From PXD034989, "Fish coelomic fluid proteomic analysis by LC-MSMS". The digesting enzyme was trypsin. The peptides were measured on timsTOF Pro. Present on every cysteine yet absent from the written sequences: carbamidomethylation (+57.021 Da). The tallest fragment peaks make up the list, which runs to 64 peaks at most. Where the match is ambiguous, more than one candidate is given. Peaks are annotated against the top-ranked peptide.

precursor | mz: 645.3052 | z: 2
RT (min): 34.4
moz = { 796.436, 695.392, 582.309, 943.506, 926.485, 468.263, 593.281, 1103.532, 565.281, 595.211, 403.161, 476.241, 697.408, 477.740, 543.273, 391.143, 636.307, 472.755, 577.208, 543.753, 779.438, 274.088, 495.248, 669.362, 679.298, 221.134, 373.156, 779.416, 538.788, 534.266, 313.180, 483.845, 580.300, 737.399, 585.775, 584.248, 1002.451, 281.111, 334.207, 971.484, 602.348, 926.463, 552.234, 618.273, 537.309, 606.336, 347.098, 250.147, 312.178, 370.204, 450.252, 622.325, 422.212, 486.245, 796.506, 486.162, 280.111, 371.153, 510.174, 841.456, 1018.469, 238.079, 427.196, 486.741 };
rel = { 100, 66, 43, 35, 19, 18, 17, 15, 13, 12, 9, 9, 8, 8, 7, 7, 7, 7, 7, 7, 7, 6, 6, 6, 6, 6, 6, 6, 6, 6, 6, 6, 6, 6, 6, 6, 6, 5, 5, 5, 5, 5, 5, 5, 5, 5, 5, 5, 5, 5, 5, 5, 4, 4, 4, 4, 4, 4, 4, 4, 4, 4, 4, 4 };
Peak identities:
m/z 312.178: y2
m/z 347.098: b3
m/z 450.252: y4-H2O
m/z 468.263: y4
m/z 543.273: y9-H2O(2+)
m/z 543.753: y9-NH3(2+)
m/z 565.281: y5-NH3
m/z 577.208: b5-H2O
m/z 582.309: y5
m/z 595.211: b5
m/z 636.307: parent-H2O(2+)
m/z 695.392: y6
m/z 779.416: y7-NH3
m/z 796.436: y7
m/z 926.485: y8-NH3
m/z 943.506: y8
m/z 1103.532: y9
Peptide call: DACFTLNGVHR
Reliability: 0.99
Modified residues: only the fixed ones
Chemical formula: C54H84N18O17S
Mass error: -1.9 ppm
Share of listed intensity explained: 58%
Bond coverage: 7 of 10